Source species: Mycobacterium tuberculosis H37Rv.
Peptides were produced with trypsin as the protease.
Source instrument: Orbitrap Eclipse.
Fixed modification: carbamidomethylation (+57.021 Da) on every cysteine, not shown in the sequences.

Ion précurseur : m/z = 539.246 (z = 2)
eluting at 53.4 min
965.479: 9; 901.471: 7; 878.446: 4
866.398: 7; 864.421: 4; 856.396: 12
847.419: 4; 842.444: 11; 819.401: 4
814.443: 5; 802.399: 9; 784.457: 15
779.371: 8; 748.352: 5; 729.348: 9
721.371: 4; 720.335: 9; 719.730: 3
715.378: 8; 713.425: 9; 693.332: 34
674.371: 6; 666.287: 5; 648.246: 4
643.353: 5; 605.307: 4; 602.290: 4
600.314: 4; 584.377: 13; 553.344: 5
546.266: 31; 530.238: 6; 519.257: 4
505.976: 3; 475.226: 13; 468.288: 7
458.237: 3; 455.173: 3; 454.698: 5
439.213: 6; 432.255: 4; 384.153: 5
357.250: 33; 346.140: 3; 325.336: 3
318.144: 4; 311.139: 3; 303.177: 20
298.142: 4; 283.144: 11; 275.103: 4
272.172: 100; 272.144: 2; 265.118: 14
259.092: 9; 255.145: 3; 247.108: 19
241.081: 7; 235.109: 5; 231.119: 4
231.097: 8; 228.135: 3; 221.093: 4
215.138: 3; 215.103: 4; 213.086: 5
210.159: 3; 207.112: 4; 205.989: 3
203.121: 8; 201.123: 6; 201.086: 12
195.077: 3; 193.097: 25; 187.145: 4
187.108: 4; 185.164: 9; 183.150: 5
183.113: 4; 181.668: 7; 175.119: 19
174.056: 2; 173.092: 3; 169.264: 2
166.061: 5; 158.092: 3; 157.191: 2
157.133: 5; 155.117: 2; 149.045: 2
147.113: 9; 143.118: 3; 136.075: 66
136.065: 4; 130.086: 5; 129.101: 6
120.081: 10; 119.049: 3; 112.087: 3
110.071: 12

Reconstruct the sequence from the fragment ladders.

The neutral mass is 1076.477 Da for the 2+ precursor at m/z 539.246.

The y series is read from the C-terminus and starts from water plus a proton (19.018):
y1 175.119: +156.101 = R
y2 272.172: +97.053 = P
y? 458.237: +186.065 = a gap that fits W, or A + D, or E + G (order open)
y? 605.307: +147.070 = F
y? 720.335: +115.028 = D
y? 819.401: +99.066 = V
MH+ minus the last y ion: 258.08 = perhaps E + E

From these steps alone: [258.08]VDF[186.065]PR.

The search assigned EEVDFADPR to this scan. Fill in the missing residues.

Gap 258.08 -> EE (258.085)
Gap 186.065 -> AD (186.064)
The whole peptide comes to 1076.477 Da, against 1076.477 measured.

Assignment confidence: probable, 95%
Annotated peaks: imm(R-NH3) = 112.09, imm(F) = 120.08, y(1)-NH3 = 158.09, y(1) = 175.12, a(2) = 231.10, b(2)-H2O = 241.08, y(2)-NH3 = 255.15, b(2) = 259.09, y(2) = 272.17, b(4)-H2O = 455.17, y(4) = 458.24, prec-H2O²⁺ = 530.24, y(5) = 605.31, y(6) = 720.34, y(7) = 819.40
Probably mixed in: GYYFAGDGAR, 2+, precursor 538.74. Ions: b(2) = 221.09, y(3) = 303.18, y(5) = 475.23, y(6) = 546.27, y(7) = 693.33, y(8) = 856.40